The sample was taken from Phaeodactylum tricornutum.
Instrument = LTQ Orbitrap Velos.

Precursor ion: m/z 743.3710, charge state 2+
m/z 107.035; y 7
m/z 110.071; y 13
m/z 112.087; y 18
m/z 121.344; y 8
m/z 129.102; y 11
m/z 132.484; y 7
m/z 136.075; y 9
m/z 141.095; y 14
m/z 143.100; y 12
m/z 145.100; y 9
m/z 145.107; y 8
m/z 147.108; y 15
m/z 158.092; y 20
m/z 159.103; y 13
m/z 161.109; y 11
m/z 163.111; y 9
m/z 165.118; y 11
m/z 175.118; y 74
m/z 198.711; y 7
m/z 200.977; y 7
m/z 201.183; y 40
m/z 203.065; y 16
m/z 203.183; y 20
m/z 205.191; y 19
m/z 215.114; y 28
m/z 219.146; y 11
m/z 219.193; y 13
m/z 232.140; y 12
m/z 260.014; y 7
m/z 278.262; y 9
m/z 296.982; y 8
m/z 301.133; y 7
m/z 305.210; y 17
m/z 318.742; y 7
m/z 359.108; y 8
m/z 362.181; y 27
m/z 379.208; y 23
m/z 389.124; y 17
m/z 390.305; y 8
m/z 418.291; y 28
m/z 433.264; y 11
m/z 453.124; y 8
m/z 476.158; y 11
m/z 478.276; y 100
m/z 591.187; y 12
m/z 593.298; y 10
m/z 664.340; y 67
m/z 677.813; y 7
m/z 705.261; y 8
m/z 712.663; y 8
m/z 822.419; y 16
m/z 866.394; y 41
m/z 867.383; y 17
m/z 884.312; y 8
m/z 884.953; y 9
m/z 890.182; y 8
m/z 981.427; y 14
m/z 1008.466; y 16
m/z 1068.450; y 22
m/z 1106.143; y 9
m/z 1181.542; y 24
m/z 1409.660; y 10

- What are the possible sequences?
  (itraq8)-ISDSDADVFGR
Confidence in the match: confident
Other candidates: none

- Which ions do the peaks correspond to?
  y1: 175.12
y2: 232.14
y3: 379.21
y4: 478.28
y5: 593.30
y6: 664.34
y8: 866.39
y9: 981.43
y10: 1068.45
b1: 418.29
b5: 822.42
b7: 1008.47
y1-NH3: 158.09
y2-NH3: 215.11
y3-NH3: 362.18
a1: 390.31
int(SD): 203.07
int(DSDA): 389.12
immonium R-NH3: 112.09
whole tag: 305.21

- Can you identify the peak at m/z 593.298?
  The ion y5 gives the peak at m/z 593.298; it corresponds to the last 5 residues (DVFGR), charge 1+.

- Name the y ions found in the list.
  y1, y2, y3, y4, y5, y6, y8, y9 and y10.

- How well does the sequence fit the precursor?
  Theory gives m/z 743.3780; the error is then -9.4 ppm.

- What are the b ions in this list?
  b1, b5 and b7.